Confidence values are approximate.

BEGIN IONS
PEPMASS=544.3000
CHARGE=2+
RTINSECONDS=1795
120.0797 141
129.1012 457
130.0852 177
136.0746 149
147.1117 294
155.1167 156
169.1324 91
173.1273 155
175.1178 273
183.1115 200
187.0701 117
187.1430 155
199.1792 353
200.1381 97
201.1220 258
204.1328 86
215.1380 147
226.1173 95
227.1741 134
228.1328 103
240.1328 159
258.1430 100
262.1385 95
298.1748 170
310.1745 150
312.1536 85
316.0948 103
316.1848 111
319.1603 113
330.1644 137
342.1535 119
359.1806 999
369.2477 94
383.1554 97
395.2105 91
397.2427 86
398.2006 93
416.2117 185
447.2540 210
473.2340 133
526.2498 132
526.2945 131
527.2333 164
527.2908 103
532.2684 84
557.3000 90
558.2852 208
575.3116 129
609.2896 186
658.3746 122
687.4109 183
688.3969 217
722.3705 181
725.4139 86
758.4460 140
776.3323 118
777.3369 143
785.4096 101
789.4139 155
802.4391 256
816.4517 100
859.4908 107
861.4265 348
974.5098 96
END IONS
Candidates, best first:
1. ILSELNVDGK, probability 0.99
Monoisotopic mass: 1086.5921 Da
Precursor mass error: -6.1 ppm
Bond coverage: 6 of 9
Precursor neutral mass: 1086.585 Da
Annotation:
| m/z | ion |
|---|---|
| 129.1012 | y1-H2O |
| 199.1792 | a2 |
| 861.4265 | y8 |
| 147.1117 | y1 |
| 130.0852 | y1-NH3 |
| 227.1741 | b2 |
| 319.1603 | y3 |
| 974.5098 | y9 |
| 204.1328 | y2 |
| 532.2684 | y5 |

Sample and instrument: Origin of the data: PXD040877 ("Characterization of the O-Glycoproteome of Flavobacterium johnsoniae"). Origin (species): Flavobacterium johnsoniae UW101. Proteins were digested with trypsin. The experiment used Orbitrap Fusion Lumos as its mass spectrometer.